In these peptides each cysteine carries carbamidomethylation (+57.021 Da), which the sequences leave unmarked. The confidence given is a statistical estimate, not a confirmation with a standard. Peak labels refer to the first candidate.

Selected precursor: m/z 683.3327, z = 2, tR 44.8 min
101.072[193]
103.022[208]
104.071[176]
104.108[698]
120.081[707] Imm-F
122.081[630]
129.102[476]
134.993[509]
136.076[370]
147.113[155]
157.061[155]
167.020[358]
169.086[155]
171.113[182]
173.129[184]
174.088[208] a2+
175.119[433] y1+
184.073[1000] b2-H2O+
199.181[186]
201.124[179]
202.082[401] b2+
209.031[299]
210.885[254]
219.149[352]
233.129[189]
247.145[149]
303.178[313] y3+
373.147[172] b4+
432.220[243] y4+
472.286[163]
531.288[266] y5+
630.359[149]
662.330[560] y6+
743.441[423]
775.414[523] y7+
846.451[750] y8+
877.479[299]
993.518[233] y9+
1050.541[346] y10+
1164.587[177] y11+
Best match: NSNGFALMVEGAR
Probability: 99%
PTMs: none
Chemical formula: C57H92N18O19S
Calculated monoisotopic mass: 1364.6507 Da
Precursor mass error: +0.1 ppm
Explained intensity: 47%
Bond coverage: 10 of 12
Neutral mass: 1364.651 Da

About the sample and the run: The biological source of the sample is Macrostomum lignano. The sample: strain: DV1. The digestion used trypsin. Precursors were fragmented using HCD; instrument: Q Exactive.